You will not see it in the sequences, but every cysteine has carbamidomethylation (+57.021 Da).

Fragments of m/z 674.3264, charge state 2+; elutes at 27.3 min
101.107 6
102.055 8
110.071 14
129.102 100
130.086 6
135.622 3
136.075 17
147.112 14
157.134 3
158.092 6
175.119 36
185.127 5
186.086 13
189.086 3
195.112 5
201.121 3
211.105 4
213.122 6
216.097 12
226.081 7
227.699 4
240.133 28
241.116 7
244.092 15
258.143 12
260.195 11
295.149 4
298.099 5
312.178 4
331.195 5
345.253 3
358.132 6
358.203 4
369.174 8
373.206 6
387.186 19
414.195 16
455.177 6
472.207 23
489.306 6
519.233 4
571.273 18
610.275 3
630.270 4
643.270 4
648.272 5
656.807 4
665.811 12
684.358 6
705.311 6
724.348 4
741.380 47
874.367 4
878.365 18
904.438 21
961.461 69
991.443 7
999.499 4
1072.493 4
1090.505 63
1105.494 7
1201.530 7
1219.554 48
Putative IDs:
* KEEGYGLVCHR (confidence 0.99)
Calculated monoisotopic mass: 1346.6401 Da | Precursor error: -1.4 ppm | Share of listed intensity explained: 60% | Observed mass: 1346.638 Da
Fragment assignments: 961.461 [y8], 1090.505 [y9], 1219.554 [y10], 741.380 [y6], 175.119 [y1], 240.133 [b2-H2O], 472.207 [y3], 904.438 [y7], 387.186 [b3], 571.273 [y4], 136.075 [immonium Y], 110.071 [immonium H], 665.811 [precursor-NH3(2+)], 258.143 [b2], 102.055 [immonium E], 369.174 [b3-H2O], 241.116 [b2-NH3], 1201.530 [y10-H2O], 101.107 [a1], 684.358 [y5], 455.177 [y3-NH3], 158.092 [y1-NH3], 724.348 [y6-NH3], 1072.493 [y9-H2O], 312.178 [y2], 295.149 [y2-NH3], 610.275 [y10(2+)]

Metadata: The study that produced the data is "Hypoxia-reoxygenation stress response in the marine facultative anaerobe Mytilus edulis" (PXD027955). The sample was prepared from Mytilus edulis. Recorded for this sample: material: digestive gland mitochondria; extract: phosphoprotein enrichment; treatment: hypoxia-reoxygenation (10 min anoxia, 15 min reoxygenation). Proteins were cut into peptides with trypsin. The mass spectrometer used for acquisition was Q Exactive.